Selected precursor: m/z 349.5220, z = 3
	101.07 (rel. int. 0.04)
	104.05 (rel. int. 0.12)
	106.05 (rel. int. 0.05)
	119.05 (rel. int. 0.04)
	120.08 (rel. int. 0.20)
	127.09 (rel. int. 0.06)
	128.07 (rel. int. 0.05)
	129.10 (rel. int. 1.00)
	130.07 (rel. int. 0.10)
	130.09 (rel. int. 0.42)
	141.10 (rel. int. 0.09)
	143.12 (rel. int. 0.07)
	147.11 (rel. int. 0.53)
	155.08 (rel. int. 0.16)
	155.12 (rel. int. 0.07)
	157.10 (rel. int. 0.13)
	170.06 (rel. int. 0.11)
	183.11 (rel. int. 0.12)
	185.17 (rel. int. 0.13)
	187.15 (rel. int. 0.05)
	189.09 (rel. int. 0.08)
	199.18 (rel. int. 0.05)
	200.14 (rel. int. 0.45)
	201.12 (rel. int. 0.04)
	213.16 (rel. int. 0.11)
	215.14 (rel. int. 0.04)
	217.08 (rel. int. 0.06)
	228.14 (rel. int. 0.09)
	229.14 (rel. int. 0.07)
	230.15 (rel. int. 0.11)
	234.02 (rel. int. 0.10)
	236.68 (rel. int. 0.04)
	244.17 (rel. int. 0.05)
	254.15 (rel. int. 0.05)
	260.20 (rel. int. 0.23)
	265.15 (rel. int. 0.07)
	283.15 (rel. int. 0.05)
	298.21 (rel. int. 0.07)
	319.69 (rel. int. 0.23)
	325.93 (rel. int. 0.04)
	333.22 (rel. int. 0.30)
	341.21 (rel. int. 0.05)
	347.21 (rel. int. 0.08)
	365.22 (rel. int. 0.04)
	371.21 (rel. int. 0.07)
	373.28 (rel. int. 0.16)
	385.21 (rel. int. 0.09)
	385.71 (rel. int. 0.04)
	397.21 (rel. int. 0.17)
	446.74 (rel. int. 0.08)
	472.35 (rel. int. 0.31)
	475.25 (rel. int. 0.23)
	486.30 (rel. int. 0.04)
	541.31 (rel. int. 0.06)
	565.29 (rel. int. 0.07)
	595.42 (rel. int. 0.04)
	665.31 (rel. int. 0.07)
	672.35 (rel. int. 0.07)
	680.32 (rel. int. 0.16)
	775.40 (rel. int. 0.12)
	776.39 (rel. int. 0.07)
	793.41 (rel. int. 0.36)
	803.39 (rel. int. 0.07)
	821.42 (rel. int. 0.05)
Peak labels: 147.11 y1; 565.29 y4; 283.15 y4++; 680.32 y5; 793.41 y6; 397.21 y6++; 446.74 y7++; 475.25 y8++; 155.08 b2; 254.15 b3; 319.69 b6++; 129.10 y1-H2O; 130.09 y1-NH3; 775.40 y6-H2O; 776.39 y6-NH3; 127.09 a2; 385.21 internal GVLD; 104.05 Imm-M
Match: PGVLDRMMK
Estimated probability: 0.99
Mods: none
Calculated mass: 1045.5413 Da
Bonds covered: 7 of 8
Species: Homo sapiens
Residues the ladder does not order: none

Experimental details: Derived from Homo sapiens. Sample details: material: colorectal tissue, microdissected cells (FFPE); clinical group: normal mucosa. The technique used to fragment the peptides was HCD.